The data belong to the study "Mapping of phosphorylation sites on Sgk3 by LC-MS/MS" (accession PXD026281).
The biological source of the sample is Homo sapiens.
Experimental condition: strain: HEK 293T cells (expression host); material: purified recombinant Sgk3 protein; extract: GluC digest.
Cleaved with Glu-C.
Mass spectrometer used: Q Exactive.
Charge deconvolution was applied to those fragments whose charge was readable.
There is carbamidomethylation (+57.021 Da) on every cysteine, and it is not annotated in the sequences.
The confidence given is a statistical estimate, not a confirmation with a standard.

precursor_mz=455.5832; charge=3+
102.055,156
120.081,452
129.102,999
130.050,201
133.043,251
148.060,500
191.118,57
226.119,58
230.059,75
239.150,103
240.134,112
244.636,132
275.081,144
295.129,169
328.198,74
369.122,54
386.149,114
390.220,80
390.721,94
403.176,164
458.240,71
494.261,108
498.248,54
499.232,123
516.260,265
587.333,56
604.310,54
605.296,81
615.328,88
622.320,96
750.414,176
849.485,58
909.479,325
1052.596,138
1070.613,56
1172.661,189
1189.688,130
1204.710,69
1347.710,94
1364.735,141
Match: CNKIVKQKAFE (99%)
Modifications: only the fixed ones
Calculated mass: 1363.7282 Da
Mass error: -0.3 ppm
Intensity explained: 60%
Bond coverage: 9 of 10
Source protein: Serine/threonine-protein phosphatase 5 (PPP5C, P53041)
Location: 139-149
Organism: Homo sapiens
Measured neutral mass: 1363.728 Da
Residues whose order the peaks leave open: K8-A9
Fragment ions: {"y1+": 148.060, "y2+": 295.129, "y4+": 494.261, "y5+": 622.320, "y6+": 750.414, "y7+": 849.485, "y10+": 1204.710, "b2+": 275.081, "b3+": 403.176, "b4+": 516.260, "b5+": 615.328, "b9+": 1070.613, "y1-H2O+": 130.050, "y5-H2O+": 604.310, "y5-NH3+": 605.296, "b3-NH3+": 386.149, "b4-H2O+": 498.248, "b4-NH3+": 499.232, "b9-H2O+": 1052.596, "a1+": 133.043, "a5+": 587.333, "parent+": 1364.735, "int. QKA": 328.198, "imm E": 102.055, "imm F": 120.081}